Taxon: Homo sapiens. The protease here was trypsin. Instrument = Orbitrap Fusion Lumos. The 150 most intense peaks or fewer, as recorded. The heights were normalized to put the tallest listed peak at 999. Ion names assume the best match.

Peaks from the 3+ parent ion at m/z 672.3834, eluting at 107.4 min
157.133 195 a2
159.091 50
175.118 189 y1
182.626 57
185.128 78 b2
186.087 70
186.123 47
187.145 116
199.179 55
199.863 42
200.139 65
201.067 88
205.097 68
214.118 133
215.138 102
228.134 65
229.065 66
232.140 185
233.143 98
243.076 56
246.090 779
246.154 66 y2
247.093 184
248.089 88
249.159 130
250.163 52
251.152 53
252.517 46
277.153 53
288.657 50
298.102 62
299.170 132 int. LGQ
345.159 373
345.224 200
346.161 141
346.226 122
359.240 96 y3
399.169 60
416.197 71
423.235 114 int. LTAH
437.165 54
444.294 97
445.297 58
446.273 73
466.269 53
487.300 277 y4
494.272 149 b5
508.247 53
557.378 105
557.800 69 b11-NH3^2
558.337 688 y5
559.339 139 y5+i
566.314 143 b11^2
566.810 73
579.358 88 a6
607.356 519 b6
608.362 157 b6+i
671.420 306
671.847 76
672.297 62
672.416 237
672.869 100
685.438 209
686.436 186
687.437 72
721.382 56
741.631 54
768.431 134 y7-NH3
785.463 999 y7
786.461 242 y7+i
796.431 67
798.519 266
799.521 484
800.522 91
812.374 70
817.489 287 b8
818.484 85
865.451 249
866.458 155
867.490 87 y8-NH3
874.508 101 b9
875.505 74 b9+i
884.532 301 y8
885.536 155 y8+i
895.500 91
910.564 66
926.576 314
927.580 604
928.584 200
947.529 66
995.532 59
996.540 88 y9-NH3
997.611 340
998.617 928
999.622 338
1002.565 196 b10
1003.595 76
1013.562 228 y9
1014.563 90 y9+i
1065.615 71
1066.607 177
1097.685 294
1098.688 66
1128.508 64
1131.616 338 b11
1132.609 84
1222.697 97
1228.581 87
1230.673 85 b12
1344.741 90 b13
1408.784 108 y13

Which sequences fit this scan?
ALTAHLPLGQEVNLAQLAR (very high)
Likely also present: MNVAQLQLVLGR/2 at m/z 671.39, with y2 = 232.14, b2 = 246.09, b3 = 345.16, y3 = 345.22, b4 = 416.20, y4 = 444.29, y5 = 557.38, y6 = 685.44, y7 = 798.52, y8 = 926.58, y9 = 997.61